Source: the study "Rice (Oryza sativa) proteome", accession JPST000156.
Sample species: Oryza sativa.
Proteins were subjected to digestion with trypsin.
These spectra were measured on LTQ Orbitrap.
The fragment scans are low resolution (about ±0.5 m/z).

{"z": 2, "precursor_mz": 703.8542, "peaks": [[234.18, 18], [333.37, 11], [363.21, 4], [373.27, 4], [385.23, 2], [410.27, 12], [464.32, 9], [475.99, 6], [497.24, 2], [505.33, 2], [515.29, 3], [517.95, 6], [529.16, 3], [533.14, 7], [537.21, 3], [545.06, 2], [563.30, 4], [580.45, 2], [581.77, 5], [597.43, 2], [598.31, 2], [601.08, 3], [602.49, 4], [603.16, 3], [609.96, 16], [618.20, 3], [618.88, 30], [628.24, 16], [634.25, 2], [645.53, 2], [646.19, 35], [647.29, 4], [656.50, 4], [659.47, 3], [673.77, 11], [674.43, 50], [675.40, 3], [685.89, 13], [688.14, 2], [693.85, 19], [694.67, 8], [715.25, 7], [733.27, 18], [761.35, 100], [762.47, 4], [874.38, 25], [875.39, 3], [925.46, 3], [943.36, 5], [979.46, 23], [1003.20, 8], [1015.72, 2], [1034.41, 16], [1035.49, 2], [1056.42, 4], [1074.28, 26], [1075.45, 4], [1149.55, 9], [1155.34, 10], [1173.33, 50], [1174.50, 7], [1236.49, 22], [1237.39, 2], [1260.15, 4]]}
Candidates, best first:
* AVSDC[+57.0215]LSPLMVSK	very strong, 99%
Modifications: carbamidomethylation on C5 | Chemical formula: C59H103N15O20S2 | Theoretical neutral mass: 1405.6945 Da | Precursor mass error: -0.5 ppm | Matched intensity: 77% | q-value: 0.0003 | Observed mass: 1405.694 Da | Order taken from the database: A1-V2, P8-L9, S12-K13
What each peak is:
y7: 761.35
b11: 1173.33
y6: 674.43
b6: 646.19
y11²⁺: 618.88
b10: 1074.28
y8: 874.38
y11: 1236.49
b7: 733.27
y2: 234.18
y11-H2O²⁺: 609.96
y9: 1034.41
b6-H2O: 628.24
y3: 333.37
b11-H2O: 1155.34
y4: 464.32
y10: 1149.55
b11 iso1: 1174.50
b7-H2O: 715.25
b5: 533.14
y9²⁺: 517.95
b9: 943.36
y7 iso1: 762.47
b6 iso1: 647.29
b10-H2O: 1056.42
b10 iso1: 1075.45
b4: 373.27
a6: 618.20
y8 iso1: 875.39
y6 iso1: 675.40
b5-H2O: 515.29
b9-H2O: 925.46
y9 iso1: 1035.49
y11 iso1: 1237.39